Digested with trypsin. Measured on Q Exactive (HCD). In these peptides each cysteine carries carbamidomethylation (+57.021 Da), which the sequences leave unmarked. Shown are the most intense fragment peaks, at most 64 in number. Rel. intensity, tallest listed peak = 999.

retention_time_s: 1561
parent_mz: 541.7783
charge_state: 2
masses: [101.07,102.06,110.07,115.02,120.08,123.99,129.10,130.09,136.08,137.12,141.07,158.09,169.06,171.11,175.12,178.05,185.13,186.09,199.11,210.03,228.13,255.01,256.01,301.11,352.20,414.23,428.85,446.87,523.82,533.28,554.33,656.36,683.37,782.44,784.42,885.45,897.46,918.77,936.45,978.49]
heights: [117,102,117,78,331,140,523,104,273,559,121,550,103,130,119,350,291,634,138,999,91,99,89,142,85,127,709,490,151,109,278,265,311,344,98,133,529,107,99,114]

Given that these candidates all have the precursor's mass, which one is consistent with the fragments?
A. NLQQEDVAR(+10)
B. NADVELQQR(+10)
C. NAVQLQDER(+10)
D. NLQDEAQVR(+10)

B (NADVELQQR(+10)). b and y ions matched in the spectrum: 2 for A, 7 for B, 3 for C and 2 for D.

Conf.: 0.99
Labelled peaks: y1 185.13 | y4 554.33 | y5 683.37 | y6 782.44 | y7 897.46 | b2 186.09 | b3 301.11 | b2-NH3 169.06 | a2 158.09 | imm(Q) 101.07 | imm(E) 102.06